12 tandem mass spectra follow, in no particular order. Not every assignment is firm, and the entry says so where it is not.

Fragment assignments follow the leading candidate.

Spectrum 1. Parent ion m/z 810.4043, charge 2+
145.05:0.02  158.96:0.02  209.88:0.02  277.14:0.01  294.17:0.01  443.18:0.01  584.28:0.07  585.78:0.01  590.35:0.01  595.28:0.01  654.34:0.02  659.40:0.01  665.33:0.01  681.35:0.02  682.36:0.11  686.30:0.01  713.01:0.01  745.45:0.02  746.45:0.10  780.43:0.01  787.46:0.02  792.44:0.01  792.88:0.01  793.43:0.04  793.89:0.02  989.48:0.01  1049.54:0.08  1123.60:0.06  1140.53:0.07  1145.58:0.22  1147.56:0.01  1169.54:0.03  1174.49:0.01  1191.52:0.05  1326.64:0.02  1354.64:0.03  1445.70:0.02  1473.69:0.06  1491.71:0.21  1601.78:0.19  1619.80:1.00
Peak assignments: 686.30: y6, 1326.64: y12, 294.17: b2, 1473.69: b13, 277.14: b2-NH3, 787.46: b7-H2O, 1445.70: a13, 1619.80: precursor
Assignment: HRVEVIAEDHAGHK with a sodium ion in place of a proton (+21.982 Da); the site is not settled, low

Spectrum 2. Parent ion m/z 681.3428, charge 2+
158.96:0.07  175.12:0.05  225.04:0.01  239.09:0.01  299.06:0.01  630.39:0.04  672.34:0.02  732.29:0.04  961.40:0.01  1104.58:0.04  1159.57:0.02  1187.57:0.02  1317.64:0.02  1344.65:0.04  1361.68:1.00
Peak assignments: 175.12: y1, 630.39: y5, 1104.58: y9, 732.29: b7, 961.40: b9, 1187.57: b11, 1159.57: a11, 672.34: precursor-H2O 2+, 1361.68: precursor
Assignment: AGESLHDTQLIR + a sodium ion in place of a proton (+21.982 Da) (site open), low

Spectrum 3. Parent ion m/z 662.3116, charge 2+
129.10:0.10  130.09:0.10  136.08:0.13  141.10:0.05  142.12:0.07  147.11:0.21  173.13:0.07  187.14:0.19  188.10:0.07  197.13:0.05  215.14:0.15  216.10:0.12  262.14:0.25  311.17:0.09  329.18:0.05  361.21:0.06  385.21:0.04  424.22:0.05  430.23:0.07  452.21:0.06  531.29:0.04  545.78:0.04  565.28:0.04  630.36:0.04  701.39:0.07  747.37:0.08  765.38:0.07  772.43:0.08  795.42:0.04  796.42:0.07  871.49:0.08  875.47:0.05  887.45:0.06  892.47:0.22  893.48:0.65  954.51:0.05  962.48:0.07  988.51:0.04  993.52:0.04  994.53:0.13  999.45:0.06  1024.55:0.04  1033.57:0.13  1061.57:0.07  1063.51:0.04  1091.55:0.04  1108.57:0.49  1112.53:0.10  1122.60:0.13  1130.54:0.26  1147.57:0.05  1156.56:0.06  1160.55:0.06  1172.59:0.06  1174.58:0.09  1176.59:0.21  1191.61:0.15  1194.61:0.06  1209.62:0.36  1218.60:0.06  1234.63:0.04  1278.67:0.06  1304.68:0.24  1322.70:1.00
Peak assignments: 531.29: y4, 630.36: y5, 701.39: y6, 772.43: y7, 887.45: y8, 988.51: y9, 1160.55: y11, 136.08: immonium Y
Assignment: YGDTDAAVQLDR, fairly high

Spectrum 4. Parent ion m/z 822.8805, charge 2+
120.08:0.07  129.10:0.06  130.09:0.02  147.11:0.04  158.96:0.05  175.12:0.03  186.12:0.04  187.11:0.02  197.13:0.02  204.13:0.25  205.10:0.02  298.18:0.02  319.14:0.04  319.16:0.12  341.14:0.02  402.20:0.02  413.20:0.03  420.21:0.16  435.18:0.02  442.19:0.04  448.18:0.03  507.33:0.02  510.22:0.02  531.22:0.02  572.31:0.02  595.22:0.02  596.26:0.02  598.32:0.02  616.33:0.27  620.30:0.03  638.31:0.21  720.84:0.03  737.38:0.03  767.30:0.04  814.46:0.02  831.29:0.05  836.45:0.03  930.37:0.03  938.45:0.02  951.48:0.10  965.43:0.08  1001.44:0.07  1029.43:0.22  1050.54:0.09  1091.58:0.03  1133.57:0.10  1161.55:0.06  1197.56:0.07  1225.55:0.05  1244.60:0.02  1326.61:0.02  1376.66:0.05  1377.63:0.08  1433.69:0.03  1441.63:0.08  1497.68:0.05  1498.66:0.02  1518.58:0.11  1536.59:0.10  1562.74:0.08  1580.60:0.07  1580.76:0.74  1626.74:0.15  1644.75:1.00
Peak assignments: 147.11: y1, 204.13: y2, 319.16: y3, 420.21: y4, 616.33: y6, 814.46: y8, 951.48: y9, 1050.54: y10, 720.84: y13 2+, 1497.68: y14, 205.10: b2, 319.14: b3, 448.18: b4, 595.22: b5, 831.29: b7, 930.37: b8, 1029.43: b9, 1225.55: b11, 1441.63: b13, 1498.66: b14, 129.10: y1-H2O, 130.09: y1-NH3, 186.12: y2-H2O, 187.11: y2-NH3, 402.20: y4-H2O, 598.32: y6-H2O, 1376.66: y13-CH4SO, 1433.69: y14-CH4SO, 531.22: b5-CH4SO, 767.30: b7-CH4SO, 965.43: b9-CH4SO, 1161.55: b11-CH4SO, 1377.63: b13-CH4SO, 1001.44: a9, 1197.56: a11, 1644.75: precursor, 298.18: internal PVT, 413.20: internal PVTD, 120.08: immonium F
Assignment: FGNEM[Oxidation]VDVVPVTDGK with a sodium ion in place of a proton (+21.982 Da) (unlocalised), fairly high

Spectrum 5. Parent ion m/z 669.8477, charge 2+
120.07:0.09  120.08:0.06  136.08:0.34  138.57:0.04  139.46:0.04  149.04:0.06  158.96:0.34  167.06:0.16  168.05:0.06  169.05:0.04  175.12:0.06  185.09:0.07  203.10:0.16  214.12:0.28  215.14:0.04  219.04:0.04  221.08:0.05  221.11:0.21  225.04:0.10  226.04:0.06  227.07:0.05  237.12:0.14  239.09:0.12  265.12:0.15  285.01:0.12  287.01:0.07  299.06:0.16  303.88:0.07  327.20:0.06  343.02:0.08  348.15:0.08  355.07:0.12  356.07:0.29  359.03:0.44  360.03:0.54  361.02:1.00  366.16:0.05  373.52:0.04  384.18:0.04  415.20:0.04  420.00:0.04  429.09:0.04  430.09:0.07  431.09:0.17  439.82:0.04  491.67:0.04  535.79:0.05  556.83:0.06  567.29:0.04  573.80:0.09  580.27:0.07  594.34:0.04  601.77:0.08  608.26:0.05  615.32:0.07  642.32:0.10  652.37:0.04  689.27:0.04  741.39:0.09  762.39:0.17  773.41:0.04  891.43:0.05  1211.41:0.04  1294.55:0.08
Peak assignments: 120.07: y1, 221.11: y2, 384.18: y3, 214.12: b2, 327.20: b3, 642.32: b7, 741.39: b8, 203.10: y2-H2O, 366.16: y3-H2O, 136.08: immonium Y
Assignment: VNLGSGNVLTYTT, high

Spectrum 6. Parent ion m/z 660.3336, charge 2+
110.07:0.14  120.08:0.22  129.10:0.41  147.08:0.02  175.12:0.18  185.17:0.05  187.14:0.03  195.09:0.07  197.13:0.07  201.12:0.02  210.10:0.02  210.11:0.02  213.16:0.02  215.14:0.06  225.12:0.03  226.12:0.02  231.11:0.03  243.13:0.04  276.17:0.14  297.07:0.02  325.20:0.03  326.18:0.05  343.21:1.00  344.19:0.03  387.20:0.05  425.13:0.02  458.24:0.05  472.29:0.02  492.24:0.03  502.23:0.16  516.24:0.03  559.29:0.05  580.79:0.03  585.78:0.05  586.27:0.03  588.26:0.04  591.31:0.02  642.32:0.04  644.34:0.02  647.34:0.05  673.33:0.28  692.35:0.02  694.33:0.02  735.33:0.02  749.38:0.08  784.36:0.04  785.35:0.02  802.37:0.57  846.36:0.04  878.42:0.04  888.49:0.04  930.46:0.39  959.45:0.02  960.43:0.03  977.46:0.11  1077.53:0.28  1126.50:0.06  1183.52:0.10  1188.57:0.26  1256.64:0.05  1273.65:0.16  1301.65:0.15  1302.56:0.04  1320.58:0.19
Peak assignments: 175.12: y1, 343.21: y3, 458.24: y4, 559.29: y5, 673.33: y6, 802.37: y7, 930.46: y8, 1077.53: y9, 243.13: b2, 647.34: b5, 977.46: b8, 325.20: y3-H2O, 326.18: y3-NH3, 784.36: y7-H2O, 785.35: y7-NH3, 1188.57: y10-H2O, 225.12: b2-H2O, 959.45: b8-H2O, 960.43: b8-NH3, 215.14: a2, 276.17: internal FK, 120.08: immonium F
Assignment: LT[Formyl]FKENTDPAR, medium / [Formyl]-LTFKENTDPAR, very low
The peaks do not settle the modification site.

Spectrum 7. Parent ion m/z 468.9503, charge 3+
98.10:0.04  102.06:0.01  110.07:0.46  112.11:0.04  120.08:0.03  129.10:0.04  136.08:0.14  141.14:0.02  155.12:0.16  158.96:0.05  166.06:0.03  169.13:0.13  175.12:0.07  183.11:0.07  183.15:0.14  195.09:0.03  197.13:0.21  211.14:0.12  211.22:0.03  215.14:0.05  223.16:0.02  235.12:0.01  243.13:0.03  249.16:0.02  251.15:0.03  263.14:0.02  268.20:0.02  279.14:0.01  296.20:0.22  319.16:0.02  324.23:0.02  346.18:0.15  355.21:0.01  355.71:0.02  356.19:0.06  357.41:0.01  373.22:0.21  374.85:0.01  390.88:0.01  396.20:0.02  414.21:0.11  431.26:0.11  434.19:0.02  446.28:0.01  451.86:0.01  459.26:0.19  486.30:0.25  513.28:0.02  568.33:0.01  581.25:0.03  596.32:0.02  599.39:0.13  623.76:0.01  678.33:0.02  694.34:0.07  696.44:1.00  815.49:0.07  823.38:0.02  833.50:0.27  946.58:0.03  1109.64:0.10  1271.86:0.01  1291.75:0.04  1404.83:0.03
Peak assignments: 175.12: y1, 373.22: y3, 486.30: y4, 599.39: y5, 696.44: y6, 833.50: y7, 946.58: y8, 1109.64: y9, 197.13: b2, 296.20: b3, 459.26: b4, 355.21: b6 2+, 356.19: y3-NH3, 815.49: y7-H2O, 112.11: a1, 169.13: a2, 268.20: a3, 431.26: a4, 1404.83: precursor, 183.15: internal PI-CO, 211.14: internal PI, 223.16: internal IH-CO, 235.12: internal HP, 251.15: internal IH, 263.14: internal VY, 324.23: internal PII, 414.21: internal YIH, 513.28: internal VYIH, 110.07: immonium H, 136.08: immonium Y
Assignment: [Delta:H(2)C(2)]-LGVYIHPIIPTR, fairly high

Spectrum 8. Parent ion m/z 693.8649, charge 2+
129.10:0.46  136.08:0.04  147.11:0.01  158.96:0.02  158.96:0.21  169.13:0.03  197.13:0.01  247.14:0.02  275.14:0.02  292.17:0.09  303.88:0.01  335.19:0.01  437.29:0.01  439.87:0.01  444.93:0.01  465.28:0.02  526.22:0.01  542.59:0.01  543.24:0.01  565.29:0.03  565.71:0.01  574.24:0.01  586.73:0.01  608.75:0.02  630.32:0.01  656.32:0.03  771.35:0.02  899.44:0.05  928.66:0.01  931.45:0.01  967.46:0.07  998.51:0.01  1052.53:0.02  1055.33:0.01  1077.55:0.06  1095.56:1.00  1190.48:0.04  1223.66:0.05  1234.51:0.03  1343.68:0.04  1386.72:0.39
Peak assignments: 147.11: y1, 335.19: y3, 543.24: y5, 656.32: y6, 771.35: y7, 899.44: y8, 998.51: y9, 1095.56: y10, 1223.66: y11, 292.17: b2, 1052.53: b9, 129.10: y1-H2O, 1077.55: y10-H2O, 275.14: b2-NH3, 1386.72: precursor, 169.13: internal PV-CO, 197.13: internal PV, 136.08: immonium Y
Assignment: YKPVKDIGESTK with a sodium ion in place of a proton (+21.982 Da) (unlocalised), fairly high

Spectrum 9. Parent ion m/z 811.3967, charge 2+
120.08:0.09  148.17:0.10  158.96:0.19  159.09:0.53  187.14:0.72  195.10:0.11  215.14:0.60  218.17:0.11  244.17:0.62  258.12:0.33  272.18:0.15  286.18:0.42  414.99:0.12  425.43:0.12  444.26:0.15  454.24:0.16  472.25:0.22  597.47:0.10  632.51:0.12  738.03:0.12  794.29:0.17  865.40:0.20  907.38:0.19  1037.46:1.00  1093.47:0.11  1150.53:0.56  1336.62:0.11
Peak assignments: 244.17: y2, 865.40: y8, 1037.46: y10, 1150.53: y11, 1336.62: y12, 215.14: b2, 286.18: b3, 472.25: b4, 454.24: b4-H2O, 187.14: a2, 444.26: a4, 258.12: internal AW, 120.08: immonium F, 159.09: immonium W
Assignment: TLAWLGDFANSSDPK, fairly high

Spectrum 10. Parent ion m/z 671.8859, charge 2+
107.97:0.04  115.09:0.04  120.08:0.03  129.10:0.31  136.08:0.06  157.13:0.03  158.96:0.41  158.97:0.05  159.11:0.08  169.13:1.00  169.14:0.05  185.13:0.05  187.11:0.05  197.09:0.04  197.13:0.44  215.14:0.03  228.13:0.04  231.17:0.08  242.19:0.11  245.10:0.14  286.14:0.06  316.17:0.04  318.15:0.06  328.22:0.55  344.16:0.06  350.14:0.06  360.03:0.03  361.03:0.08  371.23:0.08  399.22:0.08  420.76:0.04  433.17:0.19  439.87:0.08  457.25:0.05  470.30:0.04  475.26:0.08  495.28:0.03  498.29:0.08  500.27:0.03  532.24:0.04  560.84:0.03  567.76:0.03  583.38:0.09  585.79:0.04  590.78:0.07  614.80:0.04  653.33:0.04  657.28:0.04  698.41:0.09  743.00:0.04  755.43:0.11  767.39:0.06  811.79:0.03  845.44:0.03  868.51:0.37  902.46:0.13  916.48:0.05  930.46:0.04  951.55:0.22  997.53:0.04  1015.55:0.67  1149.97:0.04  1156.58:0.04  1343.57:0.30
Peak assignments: 231.17: y2, 328.22: y3, 475.26: y4, 242.19: b2, 371.23: b3, 583.38: b5, 698.41: b6, 755.43: b7, 868.51: b8, 1015.55: b9, 457.25: y4-H2O, 951.55: b9-CH4SO, 286.14: internal DGI, 318.15: internal GIM[Oxidation], 344.16: internal M[Oxidation]PV, 433.17: internal DGIM[Oxidation], 470.30: internal KELV
Assignment: IKELVDGIM[Oxidation]PVI, high

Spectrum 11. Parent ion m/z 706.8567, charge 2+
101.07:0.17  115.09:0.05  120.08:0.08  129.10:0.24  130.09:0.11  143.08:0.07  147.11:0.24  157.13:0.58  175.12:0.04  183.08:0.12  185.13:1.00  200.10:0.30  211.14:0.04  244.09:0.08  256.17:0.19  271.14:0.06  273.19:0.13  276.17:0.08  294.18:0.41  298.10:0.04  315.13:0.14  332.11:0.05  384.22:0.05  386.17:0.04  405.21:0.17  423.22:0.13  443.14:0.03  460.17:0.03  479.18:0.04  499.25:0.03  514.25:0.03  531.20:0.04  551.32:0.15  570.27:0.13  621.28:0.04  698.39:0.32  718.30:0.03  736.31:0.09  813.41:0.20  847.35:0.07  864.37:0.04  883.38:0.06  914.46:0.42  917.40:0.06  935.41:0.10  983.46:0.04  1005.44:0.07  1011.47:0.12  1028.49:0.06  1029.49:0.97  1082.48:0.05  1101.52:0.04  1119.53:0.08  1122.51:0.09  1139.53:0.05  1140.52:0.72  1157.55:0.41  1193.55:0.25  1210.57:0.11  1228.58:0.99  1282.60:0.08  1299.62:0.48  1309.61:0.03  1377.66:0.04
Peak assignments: 147.11: y1, 294.18: y2, 423.22: y3, 551.32: y4, 698.39: y5, 813.41: y6, 914.46: y7, 1029.49: y8, 1157.55: y9, 1228.58: y10, 1299.62: y11, 185.13: b2, 256.17: b3, 384.22: b4, 499.25: b5, 1119.53: b10, 129.10: y1-H2O, 130.09: y1-NH3, 276.17: y2-H2O, 405.21: y3-H2O, 1011.47: y8-H2O, 1139.53: y9-H2O, 1140.52: y9-NH3, 570.27: y9-H2O 2+, 1210.57: y10-H2O, 1282.60: y11-NH3, 1101.52: b10-H2O, 157.13: a2, 115.09: internal AA-CO, 143.08: internal AA, 200.10: internal AQ, 244.09: internal QD, 271.14: internal AAQ, 315.13: internal AQD, 332.11: internal DTD, 386.17: internal AAQD, 460.17: internal QDTD, 479.18: internal DTDF, 101.07: immonium Q, 120.08: immonium F
Assignment: LAAQDTDFKEFK, high

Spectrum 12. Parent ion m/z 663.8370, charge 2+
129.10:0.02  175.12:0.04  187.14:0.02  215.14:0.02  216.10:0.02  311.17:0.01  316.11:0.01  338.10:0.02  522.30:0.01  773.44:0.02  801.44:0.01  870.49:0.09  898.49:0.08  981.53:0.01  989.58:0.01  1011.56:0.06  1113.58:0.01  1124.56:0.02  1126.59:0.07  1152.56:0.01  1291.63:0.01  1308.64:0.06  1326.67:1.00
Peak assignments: 175.12: y1, 522.30: y4, 1011.56: y8, 1126.59: y9, 316.11: b3, 1152.56: b10, 1124.56: a10, 1326.67: precursor
Assignment: AEDIKPEFSIR, carrying a sodium ion in place of a proton (+21.982 Da) at an undetermined site, fairly high

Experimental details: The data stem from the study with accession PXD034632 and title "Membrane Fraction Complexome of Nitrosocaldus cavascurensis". The sample analysed here came from Candidatus Nitrosocaldus cavascurensis. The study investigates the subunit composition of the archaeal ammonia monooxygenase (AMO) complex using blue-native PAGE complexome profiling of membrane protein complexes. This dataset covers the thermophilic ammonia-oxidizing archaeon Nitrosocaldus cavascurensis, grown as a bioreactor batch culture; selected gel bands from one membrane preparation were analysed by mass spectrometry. Cleavage enzyme: trypsin. Instrument used: Q Exactive HF. Fragments with a clear isotope pattern were recalculated as singly charged ions.